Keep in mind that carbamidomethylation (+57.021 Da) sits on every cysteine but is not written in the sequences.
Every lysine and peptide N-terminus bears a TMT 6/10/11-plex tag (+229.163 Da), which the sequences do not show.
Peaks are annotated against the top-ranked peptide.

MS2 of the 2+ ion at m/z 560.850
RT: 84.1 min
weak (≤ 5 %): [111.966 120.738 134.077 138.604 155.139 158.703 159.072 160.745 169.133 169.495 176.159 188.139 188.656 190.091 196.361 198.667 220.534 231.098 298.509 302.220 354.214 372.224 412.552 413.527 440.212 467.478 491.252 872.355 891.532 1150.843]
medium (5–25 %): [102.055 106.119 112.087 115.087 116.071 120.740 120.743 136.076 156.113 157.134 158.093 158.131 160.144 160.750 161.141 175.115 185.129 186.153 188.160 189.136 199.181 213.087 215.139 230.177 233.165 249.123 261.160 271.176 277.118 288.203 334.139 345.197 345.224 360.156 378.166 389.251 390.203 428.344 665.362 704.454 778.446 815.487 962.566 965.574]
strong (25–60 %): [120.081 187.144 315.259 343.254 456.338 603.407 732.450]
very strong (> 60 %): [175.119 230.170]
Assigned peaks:
* 175.119 = y1 +R
* 288.203 = y2 +L
* 389.251 = y3 +T
* 665.362 = y5 +FE
* 778.446 = y6 +I
* 343.254 = b1 +I
* 456.338 = b2 +I
* 603.407 = b3 +F
* 732.450 = b4 +E
* 158.093 = y1-NH3
* 271.176 = y2-NH3
* 372.224 = y3-NH3
* 815.487 = b5-H2O
* 315.259 = a1
* 428.344 = a2
* 704.454 = a4
* 187.144 = int. TL-CO
* 213.087 = int. ET-H2O
* 215.139 = int. TL
* 231.098 = int. ET
* 233.165 = int. IF-CO
* 249.123 = int. FE-CO
* 261.160 = int. IF
* 277.118 = int. FE
* 360.156 = int. FET-H2O
* 378.166 = int. FET
* 390.203 = int. IFE
* 491.252 = int. IFET
* 102.055 = E immonium
* 112.087 = R-NH3 immonium
* 120.081 = F immonium
* 230.170 = cleaved tag
Matches: {"IIFETLR": 0.99}
Theoretical neutral mass: 1119.6855 Da; Explained intensity: 71%; Residues whose order the peaks leave open: none

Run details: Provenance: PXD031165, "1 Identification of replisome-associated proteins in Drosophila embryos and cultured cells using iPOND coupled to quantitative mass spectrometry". The sample was obtained from Drosophila melanogaster. Conditions of this sample: material: whole embryos; time: 3-5 h after egg laying (post-MZT); extract: iPOND streptavidin pull-down of EdU-labelled nascent chromatin; multiplexed conditions: EdU pulse and thymidine chase replicates. Peptides were produced with trypsin as the protease. The data were collected using HCD fragmentation.